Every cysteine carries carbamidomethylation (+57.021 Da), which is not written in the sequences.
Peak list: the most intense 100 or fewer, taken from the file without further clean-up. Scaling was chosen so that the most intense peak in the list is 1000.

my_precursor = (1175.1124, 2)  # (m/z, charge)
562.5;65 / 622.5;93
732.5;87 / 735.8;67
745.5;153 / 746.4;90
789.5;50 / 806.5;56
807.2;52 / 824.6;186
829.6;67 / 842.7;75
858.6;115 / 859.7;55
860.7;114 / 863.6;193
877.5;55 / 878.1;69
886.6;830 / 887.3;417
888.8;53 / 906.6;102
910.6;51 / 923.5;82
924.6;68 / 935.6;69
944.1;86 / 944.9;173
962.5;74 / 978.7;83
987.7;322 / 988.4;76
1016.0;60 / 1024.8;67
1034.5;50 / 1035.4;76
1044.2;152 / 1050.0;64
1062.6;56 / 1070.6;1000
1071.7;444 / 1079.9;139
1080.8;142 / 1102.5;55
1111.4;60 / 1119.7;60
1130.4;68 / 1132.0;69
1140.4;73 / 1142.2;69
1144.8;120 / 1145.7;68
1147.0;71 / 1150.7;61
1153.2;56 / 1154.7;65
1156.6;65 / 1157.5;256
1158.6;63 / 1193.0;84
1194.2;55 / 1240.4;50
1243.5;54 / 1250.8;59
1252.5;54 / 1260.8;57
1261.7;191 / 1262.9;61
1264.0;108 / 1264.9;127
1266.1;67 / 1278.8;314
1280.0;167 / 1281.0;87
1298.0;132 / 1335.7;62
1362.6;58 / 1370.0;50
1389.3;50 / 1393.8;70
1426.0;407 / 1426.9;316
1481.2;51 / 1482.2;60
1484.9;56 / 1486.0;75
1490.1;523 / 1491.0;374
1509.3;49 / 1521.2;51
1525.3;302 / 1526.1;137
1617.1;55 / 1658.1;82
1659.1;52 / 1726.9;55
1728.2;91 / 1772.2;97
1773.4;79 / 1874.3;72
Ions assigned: 842.7 is y(8)-NH3; 987.7 is y(9); 1260.8 is y(11)-H2O; 1261.7 is y(11)-NH3; 1262.9 is y(11)-NH3 isotope; 1278.8 is y(11); 1280.0 is y(11) isotope
Best candidate: (carb)-EQNSELQAKYQKLLTASQAR
Match probability: 25%
Neutral mass: 2348.210 Da

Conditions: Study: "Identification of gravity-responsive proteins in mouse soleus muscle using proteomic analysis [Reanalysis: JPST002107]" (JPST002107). The sample analysed here came from Mus musculus. The protease used was trypsin. Setup: LTQ Orbitrap Elite, CID. Fragments were measured at unit resolution, so match them within 0.5 m/z.